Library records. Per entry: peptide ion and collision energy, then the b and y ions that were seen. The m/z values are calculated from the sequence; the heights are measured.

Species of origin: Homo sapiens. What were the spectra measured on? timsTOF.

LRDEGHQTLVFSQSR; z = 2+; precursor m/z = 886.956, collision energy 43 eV
<pre>
270.192|63.5 [b(2)]
385.219|100.0 [b(3)]
514.262|57.3 [b(4)]
624.310|51.0 [y(5)]
708.342|60.4 [b(6)]
836.462|59.4 [y(7)]
1149.601|81.2 [b(10)]
1388.692|28.1 [y(12)]
</pre>

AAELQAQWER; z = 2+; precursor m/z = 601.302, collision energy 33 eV
<pre>
272.124|59.8 [b(3)]
304.162|100.0 [y(2)]
385.208|10.3 [b(4)]
513.267|48.5 [b(5)]
618.299|53.6 [y(4)]
689.337|75.2 [y(5)]
817.395|18.6 [y(6)]
930.479|20.6 [y(7)]
</pre>

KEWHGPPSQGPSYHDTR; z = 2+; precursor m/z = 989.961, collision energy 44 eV
<pre>
276.167|100.0 [y(2)]
528.253|48.6 [y(4)]
581.283|23.9 [b(4)]
638.305|74.3 [b(5)]
875.401|62.4 [y(7)]
932.422|60.5 [y(8)]
1060.481|35.8 [y(9)]
</pre>

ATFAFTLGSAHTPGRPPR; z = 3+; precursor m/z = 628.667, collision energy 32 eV
<pre>
320.160|36.3 [b(3)]
391.198|33.0 [b(4)]
525.326|6.1 [y(4)]
538.266|22.2 [b(5)]
566.802|100.0 [y(11)²⁺]
623.344|34.0 [y(12)²⁺]
673.868|50.5 [y(13)²⁺]
679.400|26.9 [y(6)]
747.402|73.1 [y(14)²⁺]
780.448|46.2 [y(7)]
782.921|45.3 [y(15)²⁺]
856.455|42.5 [y(16)²⁺]
</pre>

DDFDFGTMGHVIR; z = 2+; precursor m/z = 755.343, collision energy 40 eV
<pre>
288.203|26.8 [y(2)]
378.130|18.4 [b(3)]
387.271|31.8 [y(3)]
493.157|52.3 [b(4)]
524.330|7.9 [y(4)]
581.352|100.0 [y(5)]
640.225|31.0 [b(5)]
697.246|21.3 [b(6)]
712.392|36.8 [y(6)]
798.294|20.5 [b(7)]
813.440|38.1 [y(7)]
870.461|82.0 [y(8)]
1017.530|72.8 [y(9)]
1132.557|26.4 [y(10)]
1222.483|18.0 [b(11)]
</pre>

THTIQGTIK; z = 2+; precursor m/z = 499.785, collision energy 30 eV
<pre>
239.114|72.9 [b(2)]
418.266|19.8 [y(4)]
453.246|85.6 [b(4)]
546.325|52.2 [y(5)]
581.304|100.0 [b(5)]
659.409|47.8 [y(6)]
760.456|29.7 [y(7)]
</pre>

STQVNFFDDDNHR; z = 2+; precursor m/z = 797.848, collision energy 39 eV
<pre>
317.146|89.6 [b(3)]
416.214|84.9 [b(4)]
426.221|58.5 [y(3)]
541.248|50.0 [y(4)]
656.275|46.2 [y(5)]
677.325|44.3 [b(6)]
771.302|48.1 [y(6)]
918.370|13.2 [y(7)]
1065.438|100.0 [y(8)]
1179.481|64.2 [y(9)]
1278.550|32.1 [y(10)]
</pre>

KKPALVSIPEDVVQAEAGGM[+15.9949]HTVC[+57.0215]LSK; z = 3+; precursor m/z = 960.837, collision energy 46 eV
<pre>
347.229|67.9 [y(3)]
507.260|96.3 [y(4)]
588.779|100.0 [y(11)²⁺]
606.328|86.4 [y(5)]
637.440|45.7 [b(6)]
639.377|77.8 [b(12)²⁺]
707.376|95.1 [y(6)]
802.382|59.3 [y(15)²⁺]
837.556|28.4 [b(8)]
844.435|27.1 [y(7)]
852.980|66.7 [b(16)²⁺]
909.430|61.7 [y(17)²⁺]
1504.873|25.9 [b(14)]
</pre>

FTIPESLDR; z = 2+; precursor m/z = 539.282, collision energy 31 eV
<pre>
249.123|16.9 [b(2)]
490.262|20.8 [y(4)]
619.305|24.7 [y(5)]
716.357|100.0 [y(6)]
829.441|6.1 [y(7)]
930.489|7.3 [y(8)]
</pre>

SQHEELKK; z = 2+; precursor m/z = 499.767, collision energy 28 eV
<pre>
353.157|75.5 [b(3)]
388.292|86.7 [y(3)]
482.199|91.1 [b(4)]
611.242|10.0 [b(5)]
646.377|100.0 [y(5)]
724.326|65.6 [b(6)]
783.436|61.1 [y(6)]
</pre>